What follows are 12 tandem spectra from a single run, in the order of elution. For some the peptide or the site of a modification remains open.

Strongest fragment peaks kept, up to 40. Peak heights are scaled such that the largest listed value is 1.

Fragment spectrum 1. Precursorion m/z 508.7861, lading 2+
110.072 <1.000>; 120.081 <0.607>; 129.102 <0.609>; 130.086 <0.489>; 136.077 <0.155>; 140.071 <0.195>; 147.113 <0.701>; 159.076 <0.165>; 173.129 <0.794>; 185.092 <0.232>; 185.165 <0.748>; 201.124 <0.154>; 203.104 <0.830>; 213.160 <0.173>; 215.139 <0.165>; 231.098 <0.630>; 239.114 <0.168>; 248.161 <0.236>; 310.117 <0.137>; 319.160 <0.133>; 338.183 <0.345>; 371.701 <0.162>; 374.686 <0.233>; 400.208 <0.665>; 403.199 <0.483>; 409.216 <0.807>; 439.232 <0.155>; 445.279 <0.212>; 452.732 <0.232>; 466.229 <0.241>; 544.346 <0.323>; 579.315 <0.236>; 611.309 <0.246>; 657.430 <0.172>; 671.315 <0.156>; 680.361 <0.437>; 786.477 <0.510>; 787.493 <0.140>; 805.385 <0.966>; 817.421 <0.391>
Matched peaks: 203.104 = a2, 147.113 = y1, 231.098 = b2, 129.102 = y1-H2O, 786.477 = y7, 130.086 = y1-NH3, 544.346 = y5, 445.279 = y4, 657.430 = y6
Sequence: TEEIVNALK
Conf.: 99%
Molecular formula: C44H77N11O16 | Mass error: +2.6 ppm
Probably co-isolated: SLHTLFGDK [z=2] - 201.124 = b2, 319.160 = y3, 338.183 = b3, 439.232 = b4, 466.229 = y4, 579.315 = y5, 680.361 = y6, 817.421 = y7

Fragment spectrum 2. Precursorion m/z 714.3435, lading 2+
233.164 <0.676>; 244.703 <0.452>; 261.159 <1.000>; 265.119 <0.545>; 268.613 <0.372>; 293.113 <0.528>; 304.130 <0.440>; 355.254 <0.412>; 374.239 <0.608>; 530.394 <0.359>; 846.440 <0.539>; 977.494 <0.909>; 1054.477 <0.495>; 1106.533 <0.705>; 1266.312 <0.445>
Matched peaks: 261.159 = y2, 977.494 = y8, 1106.533 = y9, 374.239 = y3, 265.119 = internal YE-CO, 846.440 = y7, 293.113 = internal YE, 304.130 = b3-H2O
Sequence: ASYEMEETLINK
Conf.: 90%
Molecular formula: C61H98N14O23S | Mass error: +5.2 ppm

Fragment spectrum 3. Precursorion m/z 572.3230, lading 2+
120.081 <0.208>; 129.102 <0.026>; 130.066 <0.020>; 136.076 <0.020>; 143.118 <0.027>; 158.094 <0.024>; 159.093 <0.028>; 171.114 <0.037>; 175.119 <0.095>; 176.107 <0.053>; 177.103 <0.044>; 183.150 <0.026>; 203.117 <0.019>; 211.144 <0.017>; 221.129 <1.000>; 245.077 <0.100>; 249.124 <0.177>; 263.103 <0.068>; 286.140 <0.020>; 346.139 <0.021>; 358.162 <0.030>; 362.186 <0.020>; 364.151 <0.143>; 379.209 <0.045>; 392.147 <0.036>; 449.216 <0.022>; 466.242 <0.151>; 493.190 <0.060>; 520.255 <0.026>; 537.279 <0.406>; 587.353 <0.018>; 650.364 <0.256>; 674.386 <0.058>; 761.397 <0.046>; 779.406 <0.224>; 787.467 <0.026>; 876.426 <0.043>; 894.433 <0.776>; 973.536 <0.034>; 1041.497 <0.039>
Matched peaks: 175.119 = y1, 674.386 = y6, 171.114 = b2, 973.536 = y9, 143.118 = a2, 787.467 = y7, 158.094 = y1-NH3, 286.140 = b3, 587.353 = y5
Sequence: VADALSLAVER
Conf.: 90%
Molecular formula: C49H86N14O17 | Mass error: +1.7 ppm
Probably co-isolated: TFDEIASGFR [z=2] - 249.124 = b2, 364.151 = b3, 379.209 = y3, 466.242 = y4, 537.279 = y5, 650.364 = y6, 779.406 = y7, 894.433 = y8, 1041.497 = y9

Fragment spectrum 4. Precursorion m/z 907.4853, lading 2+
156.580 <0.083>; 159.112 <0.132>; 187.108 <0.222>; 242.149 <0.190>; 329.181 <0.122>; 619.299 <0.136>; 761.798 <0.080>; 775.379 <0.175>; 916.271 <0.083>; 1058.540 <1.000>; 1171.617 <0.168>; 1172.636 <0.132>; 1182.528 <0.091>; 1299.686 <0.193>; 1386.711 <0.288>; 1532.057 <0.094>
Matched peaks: 1058.540 = y10, 1386.711 = y14, 187.108 = b2, 1299.686 = y13, 242.149 = internal LQ, 775.379 = y7, 1171.617 = y11, 619.299 = y5, 159.112 = a2, 329.181 = internal LQS
Sequence: SVLQSGALPSVGVDELDK
Conf.: 90%
Molecular formula: C78H132N20O29 | Mass error: +5.0 ppm

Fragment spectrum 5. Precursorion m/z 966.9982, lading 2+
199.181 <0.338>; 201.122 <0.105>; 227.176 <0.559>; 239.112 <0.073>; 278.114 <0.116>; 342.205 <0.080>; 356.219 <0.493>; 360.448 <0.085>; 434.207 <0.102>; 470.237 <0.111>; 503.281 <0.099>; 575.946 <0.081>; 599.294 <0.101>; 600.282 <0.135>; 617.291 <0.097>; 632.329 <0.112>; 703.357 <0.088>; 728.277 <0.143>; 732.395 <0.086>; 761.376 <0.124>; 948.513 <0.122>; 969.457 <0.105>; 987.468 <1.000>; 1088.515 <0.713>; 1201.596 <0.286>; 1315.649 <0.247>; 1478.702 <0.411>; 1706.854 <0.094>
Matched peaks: 987.468 = y8, 1088.515 = y9, 227.176 = b2, 356.219 = b3, 1478.702 = y12, 199.181 = a2, 1201.596 = y10, 1315.649 = y11, 728.277 = internal PEEENE, 761.376 = y6, 278.114 = internal YN, 632.329 = y5, 969.457 = y8-H2O, 503.281 = y4, 732.395 = b6, 342.205 = internal LEV
Sequence: LLEVYNLTPEEENELK
Conf.: 99%
Molecular formula: C86H137N19O31 | Mass error: +4.7 ppm

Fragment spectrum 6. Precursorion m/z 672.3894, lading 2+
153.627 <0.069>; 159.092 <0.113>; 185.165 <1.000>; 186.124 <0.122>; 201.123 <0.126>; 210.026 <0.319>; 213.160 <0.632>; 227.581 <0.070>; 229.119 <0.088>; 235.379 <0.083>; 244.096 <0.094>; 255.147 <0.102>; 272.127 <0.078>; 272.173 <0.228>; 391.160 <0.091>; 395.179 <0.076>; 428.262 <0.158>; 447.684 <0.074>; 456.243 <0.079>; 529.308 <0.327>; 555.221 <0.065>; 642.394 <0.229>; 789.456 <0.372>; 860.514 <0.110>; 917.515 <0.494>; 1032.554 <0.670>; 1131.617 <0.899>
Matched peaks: 185.165 = a2, 1131.617 = y11, 1032.554 = y10, 213.160 = b2, 917.515 = y9, 789.456 = y7, 529.308 = y5, 642.394 = y6, 272.173 = y2, 428.262 = y4, 860.514 = y8, 255.147 = y2-NH3, 391.160 = internal DGAF, 272.127 = internal VDG
Sequence: VIVDGAFITGVPR
Conf.: 99%
Molecular formula: C62H102N16O17 | Mass error: +2.5 ppm

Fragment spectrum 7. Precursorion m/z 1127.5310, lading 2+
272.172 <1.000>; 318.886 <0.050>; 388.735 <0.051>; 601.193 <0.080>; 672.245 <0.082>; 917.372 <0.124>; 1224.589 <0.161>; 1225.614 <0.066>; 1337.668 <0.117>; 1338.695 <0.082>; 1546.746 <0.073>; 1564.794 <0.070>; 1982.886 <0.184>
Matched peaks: 272.172 = y2, 1982.886 = b18, 1224.589 = y11, 917.372 = b8, 1337.668 = y12, 601.193 = b5-H2O, 1564.794 = y14
Sequence: (ac)-MDDNTANIIGSHDNILTDPR
Conf.: 60%

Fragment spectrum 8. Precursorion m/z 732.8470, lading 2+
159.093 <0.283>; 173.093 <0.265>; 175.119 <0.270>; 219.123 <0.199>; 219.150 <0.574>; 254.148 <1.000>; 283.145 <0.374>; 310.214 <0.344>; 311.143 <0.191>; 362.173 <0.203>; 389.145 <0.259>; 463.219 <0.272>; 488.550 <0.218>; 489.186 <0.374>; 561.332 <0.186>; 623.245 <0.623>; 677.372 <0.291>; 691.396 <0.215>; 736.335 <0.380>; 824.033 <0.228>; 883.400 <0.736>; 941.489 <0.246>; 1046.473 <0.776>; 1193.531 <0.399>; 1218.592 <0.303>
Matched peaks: 254.148 = b3-H2O, 1046.473 = y8, 883.400 = y7, 623.245 = y5, 1193.531 = y9, 736.335 = y6, 463.219 = y4, 173.093 = b2
Sequence: ATVFYFIC(cam)DNSK
Conf.: 99%
Molecular formula: C67H97N15O20S | Mass error: +2.7 ppm

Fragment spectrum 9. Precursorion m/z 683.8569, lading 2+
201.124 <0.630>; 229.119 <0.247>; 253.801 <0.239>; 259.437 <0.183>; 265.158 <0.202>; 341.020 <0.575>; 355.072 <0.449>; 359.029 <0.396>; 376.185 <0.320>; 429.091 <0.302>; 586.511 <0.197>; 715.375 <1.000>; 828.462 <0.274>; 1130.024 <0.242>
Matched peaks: 715.375 = y6, 201.124 = a2, 376.185 = b3, 828.462 = y7, 229.119 = b2
Sequence: DIFYLPSLNER
Conf.: 90%
Molecular formula: C63H95N15O19 | Mass error: +4.7 ppm

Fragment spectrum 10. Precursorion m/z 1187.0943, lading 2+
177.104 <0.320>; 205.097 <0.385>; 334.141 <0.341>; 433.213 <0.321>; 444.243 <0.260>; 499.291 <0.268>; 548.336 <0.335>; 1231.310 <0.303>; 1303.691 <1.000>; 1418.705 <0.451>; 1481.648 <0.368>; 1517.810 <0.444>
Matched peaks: 1303.691 = y11, 1418.705 = y12, 1517.810 = y13, 205.097 = b2, 334.141 = b3, 433.213 = b4, 177.104 = a2, 499.291 = y4-NH3
Sequence: GFEVIYM(ox)VDPIDEYAVQQLK
Conf.: 90%
Molecular formula: C109H165N23O34S | Mass error: +5.5 ppm

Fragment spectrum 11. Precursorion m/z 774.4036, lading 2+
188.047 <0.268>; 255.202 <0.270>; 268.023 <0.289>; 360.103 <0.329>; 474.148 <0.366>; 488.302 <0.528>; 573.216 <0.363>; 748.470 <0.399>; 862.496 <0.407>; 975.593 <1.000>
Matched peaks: 975.593 = y8, 488.302 = y4, 862.496 = y7, 748.470 = y6, 474.148 = b4, 573.216 = b5, 360.103 = b3
Sequence: DDENVLNFLVLEK
Conf.: 99%
Molecular formula: C69H110N16O24 | Mass error: +3.1 ppm

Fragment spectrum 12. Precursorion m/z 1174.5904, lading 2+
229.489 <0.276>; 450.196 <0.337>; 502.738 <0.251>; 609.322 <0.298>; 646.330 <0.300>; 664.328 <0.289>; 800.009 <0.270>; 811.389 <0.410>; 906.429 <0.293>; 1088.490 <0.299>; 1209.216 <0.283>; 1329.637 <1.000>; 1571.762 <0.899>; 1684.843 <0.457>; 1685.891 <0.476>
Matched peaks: 1329.637 = y11, 1571.762 = y13, 1684.843 = y14, 811.389 = y7, 450.196 = internal YTNA, 646.330 = b6-H2O, 1088.490 = y9, 609.322 = y5, 664.328 = b6
Sequence: ITYTNAIEILQNYSDSFEVK
Conf.: 90%
Molecular formula: C106H162N24O36 | Mass error: +3.4 ppm

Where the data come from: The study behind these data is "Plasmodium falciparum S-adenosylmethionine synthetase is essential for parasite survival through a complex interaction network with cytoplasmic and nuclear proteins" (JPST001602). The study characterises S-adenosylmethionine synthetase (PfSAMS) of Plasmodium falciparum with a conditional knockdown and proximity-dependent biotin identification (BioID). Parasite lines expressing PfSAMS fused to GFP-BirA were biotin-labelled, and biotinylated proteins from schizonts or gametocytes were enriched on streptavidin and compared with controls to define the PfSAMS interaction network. The sample: organism: Plasmodium falciparum; strain: NF54; extract: streptavidin pull-down of biotinylated proteins; method: nanoLC-MS/MS Orbitrap Exploris 480 DDA positive mode. Protease used: trypsin. The spectra were recorded with HCD fragmentation.